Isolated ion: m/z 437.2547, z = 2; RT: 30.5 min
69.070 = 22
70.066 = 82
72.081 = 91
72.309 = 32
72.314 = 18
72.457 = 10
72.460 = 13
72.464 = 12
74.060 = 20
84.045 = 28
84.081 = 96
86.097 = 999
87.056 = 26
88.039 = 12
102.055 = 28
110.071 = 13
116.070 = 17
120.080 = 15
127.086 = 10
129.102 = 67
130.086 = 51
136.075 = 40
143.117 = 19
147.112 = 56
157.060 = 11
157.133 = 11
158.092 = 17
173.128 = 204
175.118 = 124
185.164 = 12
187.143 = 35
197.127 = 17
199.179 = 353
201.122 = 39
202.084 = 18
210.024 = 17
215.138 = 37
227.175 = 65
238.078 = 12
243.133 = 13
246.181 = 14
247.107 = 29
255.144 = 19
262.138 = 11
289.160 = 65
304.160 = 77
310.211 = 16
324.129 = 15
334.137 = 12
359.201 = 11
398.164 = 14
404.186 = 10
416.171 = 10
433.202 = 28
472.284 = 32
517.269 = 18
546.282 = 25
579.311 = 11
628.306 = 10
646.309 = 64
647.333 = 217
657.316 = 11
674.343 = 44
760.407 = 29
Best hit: IITLEER
Conf.: confident, 99%
Mods: none
Chemical formula: C38H68N10O13
Calculated monoisotopic mass: 872.4967 Da
Share of listed intensity explained: 59%
Cleavages seen: 5 of 6
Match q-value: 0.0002
Observed mass: 872.495 Da
Assignments: immonium L/I = 86.10, a(2) = 199.18, y(5) = 647.33, y(1) = 175.12, y(2) = 304.16, b(2) = 227.18, int IT = 215.14, int IT-CO = 187.14, immonium E = 102.06, immonium E-H2O = 84.05, y(3) = 433.20, y(4) = 546.28, immonium T = 74.06, y(1)-NH3 = 158.09, int IT-H2O = 197.13, b(3)-H2O = 310.21, int LE = 243.13, y(3)-NH3 = 416.17

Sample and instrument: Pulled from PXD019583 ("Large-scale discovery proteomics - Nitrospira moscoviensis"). Sample from Nitrospira moscoviensis. Experimental condition: run type: fraction series; strain: M-1; genome: NZ_CP011801.1; material: cells; medium: NOB mineral salts medium with nitrite; setting: membrane bioreactor, steady state; extract: soluble protein fraction, high pH reversed-phase fractionated; fraction: high pH fraction 2. The proteins were cleaved with trypsin. Instrument | Q Exactive.